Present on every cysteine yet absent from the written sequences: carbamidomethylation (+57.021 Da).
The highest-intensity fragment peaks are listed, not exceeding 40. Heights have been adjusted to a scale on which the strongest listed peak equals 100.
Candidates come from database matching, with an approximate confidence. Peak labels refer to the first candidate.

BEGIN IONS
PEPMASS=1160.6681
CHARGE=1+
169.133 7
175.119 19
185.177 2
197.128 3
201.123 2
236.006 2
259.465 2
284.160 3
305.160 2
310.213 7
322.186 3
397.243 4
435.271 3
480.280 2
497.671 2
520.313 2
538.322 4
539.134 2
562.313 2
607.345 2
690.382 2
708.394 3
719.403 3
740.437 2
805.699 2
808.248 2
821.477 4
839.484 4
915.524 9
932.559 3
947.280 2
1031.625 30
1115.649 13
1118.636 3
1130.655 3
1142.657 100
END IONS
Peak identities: [(175.119, "y1"), (322.186, "y2"), (435.271, "y3"), (932.559, "y8"), (1031.625, "y9"), (538.322, "b5"), (839.484, "b8"), (719.403, "y6-NH3"), (915.524, "y8-NH3"), (520.313, "b5-H2O"), (607.345, "b6-H2O"), (708.394, "b7-H2O"), (821.477, "b8-H2O"), (201.123, "a2"), (1142.657, "precursor-H2O"), (169.133, "int. VP-CO"), (197.128, "int. VP"), (310.213, "int. PVL"), (397.243, "int. PVLS")]
Top candidate: EVPVLSTLFR - very strong, 99%
Elemental formula: C54H89N13O15
Theoretical neutral mass: 1159.6601 Da
Error: +0.6 ppm
Protein match: Vitellogenin (NEMVEDRAFT_v1g205229, A7S177)
Species: Nematostella vectensis
Observed mass: 1159.661 Da
Order not fixed by the main ion series: P3-L5, S6-T7

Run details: The sample was prepared from Nematostella vectensis. Proteins were proteolysed with trypsin. The spectra were recorded on Q Exactive. Fragment peaks have been charge-reduced to 1+ wherever their charge could be determined.